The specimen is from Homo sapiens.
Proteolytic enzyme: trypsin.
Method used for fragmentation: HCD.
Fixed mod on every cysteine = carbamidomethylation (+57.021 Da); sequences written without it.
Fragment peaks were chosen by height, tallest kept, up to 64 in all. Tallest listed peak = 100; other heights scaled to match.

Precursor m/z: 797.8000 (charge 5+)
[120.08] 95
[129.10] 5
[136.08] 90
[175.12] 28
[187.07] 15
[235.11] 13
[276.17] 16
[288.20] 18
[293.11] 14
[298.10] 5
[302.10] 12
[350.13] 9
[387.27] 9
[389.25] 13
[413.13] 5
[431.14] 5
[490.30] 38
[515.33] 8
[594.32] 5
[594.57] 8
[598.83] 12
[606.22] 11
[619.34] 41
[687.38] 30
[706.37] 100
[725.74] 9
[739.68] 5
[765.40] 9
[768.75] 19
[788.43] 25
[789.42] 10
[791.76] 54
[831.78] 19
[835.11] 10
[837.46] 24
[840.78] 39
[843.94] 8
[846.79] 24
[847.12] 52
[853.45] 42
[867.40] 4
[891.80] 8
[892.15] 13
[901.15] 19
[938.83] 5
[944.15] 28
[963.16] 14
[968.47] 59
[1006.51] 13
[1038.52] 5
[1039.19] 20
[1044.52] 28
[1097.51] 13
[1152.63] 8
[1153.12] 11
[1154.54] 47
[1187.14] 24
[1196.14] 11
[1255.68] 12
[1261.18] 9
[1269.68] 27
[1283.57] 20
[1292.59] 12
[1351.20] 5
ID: EVEKAKRALSSQHQARIEIESFYEGEDFSETLTR as its M+1 isotope
Probability correct: 0.90
Elemental formula: C172H271N49O60
Calculated mass: 3982.9661 Da
Share of listed intensity explained: 71%
Bond coverage: 15 of 33
Taxon: Homo sapiens
Measured neutral mass: 3983.964 Da (M+1 peak)
What each peak is: 120.08 [Imm-F] | 136.08 [Imm-Y] | 175.12 [y(1)+] | 187.07 [int. EG] | 235.11 [int. SF] | 276.17 [y(2)+] | 293.11 [int. YE] | 302.10 [int. GED] | 350.13 [int. YEG] | 389.25 [y(3)+] | 431.14 [int. EGED] | 490.30 [y(4)+] | 619.34 [y(5)+] | 706.37 [y(6)+] | 725.74 [b(19)+++] | 768.75 [b(20)+++] | 788.43 [b(14)-NH3++] | 846.79 [b(22)+++] | 847.12 [b(22)+++ 13C] | 853.45 [y(7)+] | 901.15 [b(23)+++] | 944.15 [b(24)+++] | 963.16 [b(25)+++] | 968.47 [y(8)+] | 1044.52 [b(27)+++] | 1097.51 [y(9)+] | 1152.63 [b(20)++] | 1154.54 [y(10)+] | 1187.14 [b(21)-H2O++] | 1196.14 [b(21)++] | 1261.18 [b(22)-NH3++] | 1269.68 [b(22)++] | 1283.57 [y(11)+] | 1351.20 [b(23)++]